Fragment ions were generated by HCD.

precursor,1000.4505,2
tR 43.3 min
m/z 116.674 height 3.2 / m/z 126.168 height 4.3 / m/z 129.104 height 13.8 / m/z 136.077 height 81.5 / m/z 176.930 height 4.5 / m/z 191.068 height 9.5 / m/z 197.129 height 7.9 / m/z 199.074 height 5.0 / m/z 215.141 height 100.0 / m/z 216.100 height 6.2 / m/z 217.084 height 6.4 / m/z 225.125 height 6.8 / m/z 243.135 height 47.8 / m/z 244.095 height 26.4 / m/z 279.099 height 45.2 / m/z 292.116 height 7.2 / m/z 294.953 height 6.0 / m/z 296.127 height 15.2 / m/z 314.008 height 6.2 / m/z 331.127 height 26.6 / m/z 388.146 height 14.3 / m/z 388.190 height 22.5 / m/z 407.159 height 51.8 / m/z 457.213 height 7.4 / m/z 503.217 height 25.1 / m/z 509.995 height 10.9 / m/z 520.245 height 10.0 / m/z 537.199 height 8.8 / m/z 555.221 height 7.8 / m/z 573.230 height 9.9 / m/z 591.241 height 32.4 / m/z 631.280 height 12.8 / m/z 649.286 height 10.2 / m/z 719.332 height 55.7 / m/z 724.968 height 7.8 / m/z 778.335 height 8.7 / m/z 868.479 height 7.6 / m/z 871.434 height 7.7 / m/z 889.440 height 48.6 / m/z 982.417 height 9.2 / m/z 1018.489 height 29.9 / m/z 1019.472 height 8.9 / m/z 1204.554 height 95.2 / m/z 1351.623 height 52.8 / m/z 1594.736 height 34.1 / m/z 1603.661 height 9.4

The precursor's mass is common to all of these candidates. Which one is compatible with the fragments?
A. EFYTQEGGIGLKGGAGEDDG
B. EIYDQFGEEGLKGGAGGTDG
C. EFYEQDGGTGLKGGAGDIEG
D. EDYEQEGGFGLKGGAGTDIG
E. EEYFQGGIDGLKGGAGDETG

The answer is B, EIYDQFGEEGLKGGAGGTDG.

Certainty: 99%
Fragment annotation: {"136.077": "imm Y", "191.068": "y2", "199.074": "int TD-H2O", "215.141": "a2", "216.100": "int GGT", "217.084": "int TD", "225.125": "b2-H2O", "243.135": "b2", "244.095": "int DQ", "279.099": "int YD", "292.116": "y3", "331.127": "y4-H2O", "388.146": "y5-H2O", "388.190": "b3-H2O", "407.159": "int YDQ", "503.217": "b4-H2O", "520.245": "int IYDQ", "573.230": "y8-H2O", "591.241": "y8", "631.280": "b5-H2O", "649.286": "b5", "719.332": "y9", "778.335": "b6-H2O", "871.434": "y11-H2O", "889.440": "y11", "982.417": "b8", "1018.489": "y12", "1204.554": "y14", "1351.623": "y15", "1594.736": "b15"}